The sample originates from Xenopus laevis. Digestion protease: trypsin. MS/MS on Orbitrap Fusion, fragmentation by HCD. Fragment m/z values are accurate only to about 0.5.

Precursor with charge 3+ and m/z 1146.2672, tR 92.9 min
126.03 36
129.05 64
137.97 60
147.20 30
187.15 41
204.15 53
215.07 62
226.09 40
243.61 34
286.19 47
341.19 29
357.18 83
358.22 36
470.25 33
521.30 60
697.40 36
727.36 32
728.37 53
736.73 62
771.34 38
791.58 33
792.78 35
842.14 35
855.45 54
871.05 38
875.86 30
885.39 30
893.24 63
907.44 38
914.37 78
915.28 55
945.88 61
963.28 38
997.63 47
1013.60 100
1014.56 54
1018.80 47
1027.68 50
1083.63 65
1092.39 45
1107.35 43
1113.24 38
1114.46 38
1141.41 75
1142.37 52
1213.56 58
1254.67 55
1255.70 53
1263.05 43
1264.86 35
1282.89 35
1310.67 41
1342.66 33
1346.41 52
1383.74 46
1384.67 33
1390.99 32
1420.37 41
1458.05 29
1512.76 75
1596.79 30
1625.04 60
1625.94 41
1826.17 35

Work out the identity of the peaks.
147.20 = y(1), 521.30 = y(5), 914.37 = y(8), 1013.60 = y(9), 1141.41 = y(10), 1254.67 = y(11), 1383.74 = y(12), 1625.04 = y(14), 1420.37 = y(26)++, 215.07 = b(2), 286.19 = b(3), 357.18 = b(4), 470.25 = b(5), 727.36 = b(7), 855.45 = b(8), 1114.46 = b(11), 1213.56 = b(12), 771.34 = b(15)++, 907.44 = b(18)++, 1092.39 = b(21)++, 1596.79 = b(30)++, 129.05 = y(1)-H2O, 187.15 = a(2), 1027.68 = b(20)++ or y(28)+++, 915.28 = y(8) isotope, 1014.56 = y(9) isotope, 1142.37 = y(10) isotope, 1255.70 = y(11) isotope, 1384.67 = y(12) isotope, 1625.94 = y(14) isotope

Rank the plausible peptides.
TLAAIKEQSGDVKEAASILQELQVETYGSMVK
Probability correct: 0.99
Alternative assignments: -

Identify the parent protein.
26S proteasome non-ATPase regulatory subunit 12 (Psmd12, Q7ZTL2), residues 160 to 191; number of other genes with the same peptide: 2.

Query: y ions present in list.
y1, y5, y8, y9, y10, y11, y12, y14 and y26.

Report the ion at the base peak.
That peak, m/z 1013.60, is y(9): the last 9 residues (VETYGSMVK), charge 1+.